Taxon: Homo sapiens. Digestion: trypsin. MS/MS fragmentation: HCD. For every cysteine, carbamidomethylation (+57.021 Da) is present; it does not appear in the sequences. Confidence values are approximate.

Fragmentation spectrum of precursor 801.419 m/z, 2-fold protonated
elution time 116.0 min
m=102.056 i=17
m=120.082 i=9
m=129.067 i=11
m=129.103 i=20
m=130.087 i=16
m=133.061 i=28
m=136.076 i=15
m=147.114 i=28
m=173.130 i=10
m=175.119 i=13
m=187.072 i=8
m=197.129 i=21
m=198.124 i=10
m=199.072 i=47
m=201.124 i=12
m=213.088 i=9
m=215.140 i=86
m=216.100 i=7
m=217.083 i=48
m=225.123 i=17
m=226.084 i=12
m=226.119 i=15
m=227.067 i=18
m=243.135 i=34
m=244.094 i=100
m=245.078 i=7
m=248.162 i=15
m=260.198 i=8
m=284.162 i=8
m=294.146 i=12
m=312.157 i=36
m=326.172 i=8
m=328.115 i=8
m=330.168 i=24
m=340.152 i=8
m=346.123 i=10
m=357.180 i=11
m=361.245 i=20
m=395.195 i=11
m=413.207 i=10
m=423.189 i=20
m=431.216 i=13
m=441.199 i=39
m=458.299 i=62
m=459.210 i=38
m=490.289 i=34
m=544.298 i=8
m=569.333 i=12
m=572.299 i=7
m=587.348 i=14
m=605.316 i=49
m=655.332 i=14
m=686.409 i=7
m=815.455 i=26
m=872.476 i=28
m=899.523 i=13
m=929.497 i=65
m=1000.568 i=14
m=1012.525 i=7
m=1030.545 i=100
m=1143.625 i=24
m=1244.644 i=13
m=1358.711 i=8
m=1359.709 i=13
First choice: EISEITGGPIN(+0.98)ETLK
Estimated confidence: very high, 99%
Other possibilities: none found
Mods: deamidation on N11; Elemental formula: C69H116N16O27; Explained intensity: 66%; Backbone bonds with an ion: 12 of 14; Protein match: Malonyl-CoA decarboxylase, mitochondrial (MLYCD, O95822); Location: 362-376; Residues the ladder does not order: E1-I2, P9-I10
Fragment matches:
m=102.056 i=17 "a1"
m=120.082 i=9 "unassigned"
m=129.067 i=11 "unassigned"
m=129.103 i=20 "y1-H2O"
m=130.087 i=16 "y1-NH3"
m=133.061 i=28 "unassigned"
m=136.076 i=15 "unassigned"
m=147.114 i=28 "y1"
m=173.130 i=10 "internal IS-CO"
m=175.119 i=13 "unassigned"
m=187.072 i=8 "unassigned"
m=197.129 i=21 "unassigned"
m=198.124 i=10 "unassigned"
m=199.072 i=47 "internal SE-H2O"
m=201.124 i=12 "internal IS"
m=213.088 i=9 "unassigned"
m=215.140 i=86 "a2"
m=216.100 i=7 "internal TGG"
m=217.083 i=48 "internal SE"
m=225.123 i=17 "b2-H2O"
m=226.084 i=12 "unassigned"
m=226.119 i=15 "unassigned"
m=227.067 i=18 "internal N(+0.98)E-H2O"
m=243.135 i=34 "b2"
m=244.094 i=100 "unassigned"
m=245.078 i=7 "internal N(+0.98)E"
m=248.162 i=15 "unassigned"
m=260.198 i=8 "y2"
m=284.162 i=8 "unassigned"
m=294.146 i=12 "unassigned"
m=312.157 i=36 "b3-H2O"
m=326.172 i=8 "internal PIN(+0.98)"
m=328.115 i=8 "internal N(+0.98)ET-H2O"
m=330.168 i=24 "b3"
m=340.152 i=8 "unassigned"
m=346.123 i=10 "internal N(+0.98)ET"
m=357.180 i=11 "unassigned"
m=361.245 i=20 "y3"
m=395.195 i=11 "unassigned"
m=413.207 i=10 "unassigned"
m=423.189 i=20 "unassigned"
m=431.216 i=13 "a4"
m=441.199 i=39 "b4-H2O"
m=458.299 i=62 "unassigned"
m=459.210 i=38 "b4"
m=490.289 i=34 "y4"
m=544.298 i=8 "a5"
m=569.333 i=12 "unassigned"
m=572.299 i=7 "b5"
m=587.348 i=14 "unassigned"
m=605.316 i=49 "y5"
m=655.332 i=14 "b6-H2O"
m=686.409 i=7 "unassigned"
m=815.455 i=26 "y7"
m=872.476 i=28 "y8"
m=899.523 i=13 "unassigned"
m=929.497 i=65 "y9"
m=1000.568 i=14 "unassigned"
m=1012.525 i=7 "unassigned"
m=1030.545 i=100 "y10"
m=1143.625 i=24 "y11"
m=1244.644 i=13 "unassigned"
m=1358.711 i=8 "unassigned"
m=1359.709 i=13 "y13"